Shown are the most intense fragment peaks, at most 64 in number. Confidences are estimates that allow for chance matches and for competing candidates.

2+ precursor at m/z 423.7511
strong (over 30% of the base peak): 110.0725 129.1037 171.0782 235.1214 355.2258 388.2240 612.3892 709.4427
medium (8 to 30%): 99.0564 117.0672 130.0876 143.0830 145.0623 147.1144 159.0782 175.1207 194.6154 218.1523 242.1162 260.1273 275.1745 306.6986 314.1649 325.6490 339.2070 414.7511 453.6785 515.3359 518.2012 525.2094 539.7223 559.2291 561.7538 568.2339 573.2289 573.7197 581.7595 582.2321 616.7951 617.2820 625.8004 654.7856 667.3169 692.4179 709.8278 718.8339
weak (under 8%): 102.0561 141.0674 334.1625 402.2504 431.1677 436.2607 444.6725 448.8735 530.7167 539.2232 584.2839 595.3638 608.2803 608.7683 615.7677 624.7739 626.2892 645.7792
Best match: HPPLQVR
Estimated confidence: 0.99
Modifications: none
Chemical formula: C38H63N13O9
Monoisotopic mass: 845.4872 Da
Precursor error: +0.6 ppm
Explained intensity: 41%
Residues the ladder does not order: Q5-V6
What each peak is: 110.07 immonium H, 175.12 y1, 235.12 b2, 306.70 y5++, 314.16 b3-H2O, 339.21 PLQ internal, 355.23 y6++, 402.25 y3, 414.75 precursor-H2O++, 436.26 PPLQ internal, 515.34 y4, 595.36 y5-NH3, 612.39 y5, 692.42 y6-NH3, 709.44 y6

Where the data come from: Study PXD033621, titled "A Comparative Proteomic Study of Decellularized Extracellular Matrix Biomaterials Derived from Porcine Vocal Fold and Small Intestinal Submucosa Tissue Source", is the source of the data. The analysed material came from Sus scrofa. Sample conditions: material: small intestinal submucosa; treatment: decellularized (commercial). Proteolysis: trypsin. Run on Orbitrap Fusion.